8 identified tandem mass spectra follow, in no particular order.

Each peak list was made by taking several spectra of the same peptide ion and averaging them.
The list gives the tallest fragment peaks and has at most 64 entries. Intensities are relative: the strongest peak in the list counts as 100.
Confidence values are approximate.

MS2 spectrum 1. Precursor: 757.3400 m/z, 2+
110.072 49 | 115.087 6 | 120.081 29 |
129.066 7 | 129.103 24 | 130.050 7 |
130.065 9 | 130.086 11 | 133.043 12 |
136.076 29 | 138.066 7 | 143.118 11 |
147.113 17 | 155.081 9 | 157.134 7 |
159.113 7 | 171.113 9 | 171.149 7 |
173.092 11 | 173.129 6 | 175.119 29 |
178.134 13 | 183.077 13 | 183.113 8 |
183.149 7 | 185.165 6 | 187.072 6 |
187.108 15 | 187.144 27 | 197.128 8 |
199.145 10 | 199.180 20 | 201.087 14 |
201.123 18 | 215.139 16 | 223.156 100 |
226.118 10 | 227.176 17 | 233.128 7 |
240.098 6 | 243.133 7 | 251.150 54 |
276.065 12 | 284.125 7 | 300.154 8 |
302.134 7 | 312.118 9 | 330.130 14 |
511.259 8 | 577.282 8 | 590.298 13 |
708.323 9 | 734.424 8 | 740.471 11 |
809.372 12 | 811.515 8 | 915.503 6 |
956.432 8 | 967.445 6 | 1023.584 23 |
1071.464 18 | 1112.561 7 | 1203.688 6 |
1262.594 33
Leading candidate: EAEIDFTMSDIDK - 0.99
Modifications: none | Calculated mass: 1512.6654 Da | Bond coverage: 8 of 12
Explained peaks:
120.081: imm(F)
129.103: y1-H2O+
1071.464: y9+
147.113: y1+
330.130: b3+
201.087: b2+
183.077: b2-H2O+
809.372: y7+
130.086: y1-NH3+
173.092: a2+
708.323: y6+
312.118: b3-H2O+
577.282: y5+
956.432: y8+
302.134: a3+

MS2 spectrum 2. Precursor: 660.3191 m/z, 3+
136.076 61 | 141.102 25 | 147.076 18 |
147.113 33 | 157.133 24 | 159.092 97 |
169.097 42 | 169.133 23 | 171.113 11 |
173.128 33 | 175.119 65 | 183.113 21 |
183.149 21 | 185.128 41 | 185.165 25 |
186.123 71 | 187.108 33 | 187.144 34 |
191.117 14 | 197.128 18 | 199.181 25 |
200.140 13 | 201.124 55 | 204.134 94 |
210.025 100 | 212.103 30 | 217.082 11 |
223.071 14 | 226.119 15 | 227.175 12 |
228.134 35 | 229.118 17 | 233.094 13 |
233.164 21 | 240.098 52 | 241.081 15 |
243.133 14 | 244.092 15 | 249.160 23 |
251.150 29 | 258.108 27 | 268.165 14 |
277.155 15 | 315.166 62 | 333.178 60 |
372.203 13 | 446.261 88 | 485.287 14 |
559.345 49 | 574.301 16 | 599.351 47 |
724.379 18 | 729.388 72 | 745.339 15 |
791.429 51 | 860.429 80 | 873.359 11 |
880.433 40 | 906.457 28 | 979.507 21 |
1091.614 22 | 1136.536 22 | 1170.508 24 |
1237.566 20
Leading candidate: EQWGKLTDDDMTIIEGK - 0.99
Modifications: none | Calculated mass: 1977.9354 Da | Bond coverage: 9 of 16
Explained peaks:
159.092: imm(W)
204.134: y2+
446.261: y4+
186.123: y2-H2O+
315.166: y3-H2O+
333.178: y3+
240.098: b2-H2O+
791.429: y7+
559.345: y5+
187.108: y2-NH3+
147.113: y1+
906.457: y8+
258.108: b2+
1170.508: b10-H2O+
1237.566: y11+
724.379: b6-H2O+
241.081: b2-NH3+
485.287: int. WGKL
372.203: int. WGK

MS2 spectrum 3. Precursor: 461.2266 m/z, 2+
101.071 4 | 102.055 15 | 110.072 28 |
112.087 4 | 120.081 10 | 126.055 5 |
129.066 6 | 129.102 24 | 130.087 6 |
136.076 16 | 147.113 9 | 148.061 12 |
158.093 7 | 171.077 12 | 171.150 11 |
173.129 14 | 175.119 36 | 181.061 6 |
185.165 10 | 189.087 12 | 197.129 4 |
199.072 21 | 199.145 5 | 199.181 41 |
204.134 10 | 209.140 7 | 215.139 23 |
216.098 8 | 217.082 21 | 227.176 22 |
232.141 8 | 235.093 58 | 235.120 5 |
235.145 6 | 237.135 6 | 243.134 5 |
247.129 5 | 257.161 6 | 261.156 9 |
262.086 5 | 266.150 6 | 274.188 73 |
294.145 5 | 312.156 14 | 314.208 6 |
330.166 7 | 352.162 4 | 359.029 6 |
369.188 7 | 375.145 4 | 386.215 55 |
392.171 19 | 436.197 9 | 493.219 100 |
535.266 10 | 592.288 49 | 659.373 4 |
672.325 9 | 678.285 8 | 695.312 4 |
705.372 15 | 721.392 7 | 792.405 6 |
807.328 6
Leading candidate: ESLVTC[Carbamidomethyl]GR - 0.99
Modifications: carbamidomethylation on C6 | Calculated mass: 920.4386 Da | Bond coverage: 7 of 7
Explained peaks:
493.219: y4+
592.288: y5+
175.119: y1+
217.082: b2+
199.072: b2-H2O+
392.171: y3+
705.372: y6+
102.055: a1+
312.156: b3-H2O+
189.087: a2+
232.141: y2+
330.166: b3+
158.093: y1-NH3+
314.208: int. LVT
792.405: y7+
375.145: y3-NH3+
112.087: imm(R-NH3)

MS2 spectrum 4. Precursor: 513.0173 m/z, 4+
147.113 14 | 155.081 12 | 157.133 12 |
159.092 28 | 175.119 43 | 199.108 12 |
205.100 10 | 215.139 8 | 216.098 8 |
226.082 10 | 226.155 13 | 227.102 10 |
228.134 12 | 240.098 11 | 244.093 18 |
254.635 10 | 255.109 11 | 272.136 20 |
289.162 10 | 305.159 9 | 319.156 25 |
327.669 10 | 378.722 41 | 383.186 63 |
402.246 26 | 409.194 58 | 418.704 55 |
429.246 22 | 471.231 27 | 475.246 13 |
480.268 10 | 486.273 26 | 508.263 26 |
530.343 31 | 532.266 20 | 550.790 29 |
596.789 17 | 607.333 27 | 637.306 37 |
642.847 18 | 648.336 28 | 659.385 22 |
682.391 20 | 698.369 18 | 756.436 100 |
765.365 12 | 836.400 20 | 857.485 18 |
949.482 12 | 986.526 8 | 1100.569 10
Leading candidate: DRHVEQALNETPEKLNR - 0.99
Modifications: none | Calculated mass: 2048.0399 Da | Bond coverage: 15 of 16
Explained peaks:
756.436: y6+
383.186: b6++
409.194: b3+
418.704: b7++
175.119: y1+
378.722: y6++
637.306: b5+
530.343: y4+
550.790: y9++
607.333: y10++
508.263: b4+
402.246: y3+
319.156: b5++
429.246: y7++
659.385: y5+
532.266: b9++
836.400: b7+
272.136: b2+
857.485: y7+
698.369: y12-NH3++
244.093: int. NE
642.847: y11++
596.789: b10++
475.246: b8++
228.134: int. LN
199.108: int. TP
765.365: b6+
949.482: b8+
255.109: b2-NH3+
227.102: int. PE
289.162: y2+
226.082: int. NE-H2O
205.100: b3++
254.635: b4++
480.268: a4+
1100.569: y9+
986.526: y8+
216.098: int. NE-CO

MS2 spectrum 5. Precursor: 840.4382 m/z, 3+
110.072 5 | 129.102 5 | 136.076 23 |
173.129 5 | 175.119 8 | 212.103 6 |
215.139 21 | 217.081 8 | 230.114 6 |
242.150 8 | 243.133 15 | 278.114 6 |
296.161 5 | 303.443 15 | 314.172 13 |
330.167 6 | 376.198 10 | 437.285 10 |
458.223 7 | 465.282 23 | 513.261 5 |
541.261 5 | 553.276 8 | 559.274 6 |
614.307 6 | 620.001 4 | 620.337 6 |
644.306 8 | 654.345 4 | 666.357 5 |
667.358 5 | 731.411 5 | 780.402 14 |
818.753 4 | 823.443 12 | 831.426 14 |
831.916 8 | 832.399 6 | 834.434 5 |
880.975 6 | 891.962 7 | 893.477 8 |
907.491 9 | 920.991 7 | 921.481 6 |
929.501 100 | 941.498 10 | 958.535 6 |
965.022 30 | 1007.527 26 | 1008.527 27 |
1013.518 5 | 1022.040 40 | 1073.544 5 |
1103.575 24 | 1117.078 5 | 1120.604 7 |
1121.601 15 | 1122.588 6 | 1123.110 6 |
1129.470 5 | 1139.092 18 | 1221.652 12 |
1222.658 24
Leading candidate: ELAYNAPGNQGLRIDYASVLQAR - 0.90
Modifications: none | Calculated mass: 2518.2928 Da | Bond coverage: 10 of 22
Explained peaks:
929.501: y17++
1022.040: y19++
965.022: y18++
1103.575: y20++
136.076: imm(Y)
215.139: a2+
1139.092: y21++
243.133: b2+
314.172: b3+
907.491: y8+
242.150: int. LQ
175.119: y1+
644.306: b6-H2O+
920.991: y17-NH3++
921.481: y17-NH3++ 13C
278.114: int. YN
880.975: y16++
296.161: b3-H2O+
834.434: prec-H2O+++
1013.518: y19-NH3++
1073.544: b20++
731.411: y13++

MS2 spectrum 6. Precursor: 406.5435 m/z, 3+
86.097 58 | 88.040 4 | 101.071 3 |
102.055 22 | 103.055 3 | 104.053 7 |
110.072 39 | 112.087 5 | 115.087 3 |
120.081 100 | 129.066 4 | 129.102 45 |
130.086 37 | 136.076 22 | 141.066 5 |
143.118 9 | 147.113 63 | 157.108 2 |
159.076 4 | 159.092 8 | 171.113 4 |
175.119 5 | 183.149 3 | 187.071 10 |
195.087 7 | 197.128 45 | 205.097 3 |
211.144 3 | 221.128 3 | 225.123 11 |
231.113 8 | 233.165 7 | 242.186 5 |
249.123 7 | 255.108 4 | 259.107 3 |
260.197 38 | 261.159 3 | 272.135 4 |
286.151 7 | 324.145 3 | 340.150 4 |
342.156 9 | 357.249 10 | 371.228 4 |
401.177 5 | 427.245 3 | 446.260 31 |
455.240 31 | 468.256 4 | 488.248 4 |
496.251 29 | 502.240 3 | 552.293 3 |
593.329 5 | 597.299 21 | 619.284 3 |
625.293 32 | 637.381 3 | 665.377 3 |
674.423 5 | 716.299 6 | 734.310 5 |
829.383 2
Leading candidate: E[Glu->pyro-Glu]LDREFGELK - 0.99
Modifications: cyclisation to pyroglutamate on E1 | Calculated mass: 1216.6088 Da | Bond coverage: 8 of 9
Explained peaks:
120.081: imm(F)
147.113: y1+
86.097: imm(L/I)
197.128: a2+
129.102: y1-H2O+
260.197: y2+
130.086: y1-NH3+
625.293: b5+
446.260: y4+
496.251: b4+
102.055: imm(E)
597.299: a5+
225.123: b2+
187.071: int. GE
286.151: int. RE
112.087: imm(R-NH3)
242.186: y2-H2O+
401.177: int. DRE
593.329: y5+
340.150: b3+
272.135: int. DR
371.228: y3-H2O+
88.040: imm(D)
159.076: int. GE-CO
488.248: y8-H2O++
468.256: a4+
205.097: int. FG
829.383: b7+

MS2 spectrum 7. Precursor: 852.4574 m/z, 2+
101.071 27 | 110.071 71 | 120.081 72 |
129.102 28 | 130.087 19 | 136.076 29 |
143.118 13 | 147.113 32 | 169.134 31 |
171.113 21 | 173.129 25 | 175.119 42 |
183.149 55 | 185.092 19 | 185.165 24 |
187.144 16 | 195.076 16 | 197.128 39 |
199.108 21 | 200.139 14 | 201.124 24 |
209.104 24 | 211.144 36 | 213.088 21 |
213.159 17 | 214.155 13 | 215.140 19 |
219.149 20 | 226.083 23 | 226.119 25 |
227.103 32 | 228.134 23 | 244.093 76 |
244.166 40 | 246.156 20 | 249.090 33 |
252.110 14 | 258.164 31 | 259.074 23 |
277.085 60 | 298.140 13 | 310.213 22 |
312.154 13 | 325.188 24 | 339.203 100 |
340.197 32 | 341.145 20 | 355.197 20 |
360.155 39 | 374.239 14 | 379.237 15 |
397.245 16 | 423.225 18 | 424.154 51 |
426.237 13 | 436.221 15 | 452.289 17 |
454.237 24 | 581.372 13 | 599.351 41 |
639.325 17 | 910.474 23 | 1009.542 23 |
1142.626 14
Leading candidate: ENPLQIVGTINANHAL - 0.90
Modifications: none | Calculated mass: 1702.9002 Da | Bond coverage: 6 of 15
Explained peaks:
244.093: b2+
110.071: imm(H)
340.197: y3+
101.071: imm(Q)
226.083: b2-H2O+
1009.542: y10+
910.474: y9+
341.145: b3+
639.325: y6+
436.221: b4-H2O+

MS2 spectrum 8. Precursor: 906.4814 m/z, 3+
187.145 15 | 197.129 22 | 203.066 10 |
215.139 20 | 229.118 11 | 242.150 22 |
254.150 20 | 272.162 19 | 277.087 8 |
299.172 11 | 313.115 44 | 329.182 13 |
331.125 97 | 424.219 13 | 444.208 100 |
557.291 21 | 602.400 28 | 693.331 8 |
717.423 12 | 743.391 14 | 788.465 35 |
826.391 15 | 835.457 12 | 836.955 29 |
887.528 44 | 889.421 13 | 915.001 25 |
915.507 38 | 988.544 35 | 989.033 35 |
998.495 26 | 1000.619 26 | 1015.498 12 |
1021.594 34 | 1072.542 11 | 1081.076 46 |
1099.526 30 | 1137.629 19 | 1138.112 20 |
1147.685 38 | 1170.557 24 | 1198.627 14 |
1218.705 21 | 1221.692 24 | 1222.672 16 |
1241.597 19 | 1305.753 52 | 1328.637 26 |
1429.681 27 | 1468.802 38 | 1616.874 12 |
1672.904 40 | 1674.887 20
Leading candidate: DSQLIGQFGVGFYSAFIVADKVTVR - 0.99
Modifications: none | Calculated mass: 2716.4225 Da | Bond coverage: 16 of 24
Explained peaks:
444.208: b4+
331.125: b3+
1305.753: y12+
1081.076: y20++
887.528: y8+
313.115: b3-H2O+
1672.904: y15+
1147.685: y10+
1468.802: y13+
915.507: y17++ 13C
989.033: y18++ 13C
788.465: y7+
988.544: y18++
836.955: y15++
602.400: y5+
1000.619: y9+
915.001: y17++
242.150: int. QL
1218.705: y11+
557.291: b5+
1138.112: y21++ 13C
1137.629: y21++
329.182: int. SQL
717.423: y6+
299.172: int. IGQ
203.066: b2+

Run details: Species of origin: Escherichia coli. Ions fragmented via HCD.